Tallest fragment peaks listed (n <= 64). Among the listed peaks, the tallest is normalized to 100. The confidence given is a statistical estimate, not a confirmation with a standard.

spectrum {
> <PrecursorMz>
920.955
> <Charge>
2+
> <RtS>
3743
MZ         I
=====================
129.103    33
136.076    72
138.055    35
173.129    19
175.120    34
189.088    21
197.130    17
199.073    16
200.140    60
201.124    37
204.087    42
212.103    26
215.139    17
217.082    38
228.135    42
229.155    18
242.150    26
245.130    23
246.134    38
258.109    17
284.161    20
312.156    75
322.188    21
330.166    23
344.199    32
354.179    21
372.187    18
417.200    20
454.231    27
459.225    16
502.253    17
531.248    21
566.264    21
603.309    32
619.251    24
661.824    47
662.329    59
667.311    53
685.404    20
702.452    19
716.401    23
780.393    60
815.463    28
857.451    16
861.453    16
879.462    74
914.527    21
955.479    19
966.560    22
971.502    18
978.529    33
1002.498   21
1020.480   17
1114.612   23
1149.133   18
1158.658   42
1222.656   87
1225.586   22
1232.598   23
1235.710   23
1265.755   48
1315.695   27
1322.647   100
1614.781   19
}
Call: DTLSSDPFVVITM[+15.9949]GSQK (confidence 99%)
Share of listed intensity explained: 38%
Cleavages seen: 9 of 16
Order not shown by the fragments: D1-T2, S5-D6, P7-F8, M13-K17
Fragment matches: 1222.656 -> y11, 312.156 -> b3-H2O, 879.462 -> y8, 780.393 -> y7, 667.311 -> y6, 1158.658 -> y11-CH4SO, 217.082 -> b2, 129.103 -> y1-H2O, 978.529 -> y9, 603.309 -> y11-NH3²⁺, 344.199 -> PFV internal, 815.463 -> y8-CH4SO, 619.251 -> b6, 330.166 -> b3, 914.527 -> y9-CH4SO, 189.088 -> a2, 566.264 -> y5, 417.200 -> b4, 199.073 -> b2-H2O, 459.225 -> DPFV internal, 861.453 -> y8-H2O

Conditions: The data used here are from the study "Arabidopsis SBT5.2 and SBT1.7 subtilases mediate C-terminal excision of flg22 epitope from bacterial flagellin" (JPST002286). The sample: organism: Arabidopsis thaliana; strain: Columbia; material: submerged culture medium; genotype: wild type; medium: B5 liquid medium with 1% sucrose; extract: Lys-C/trypsin digest. The sample was digested using trypsin. Instrument: Q Exactive; fragmentation: HCD.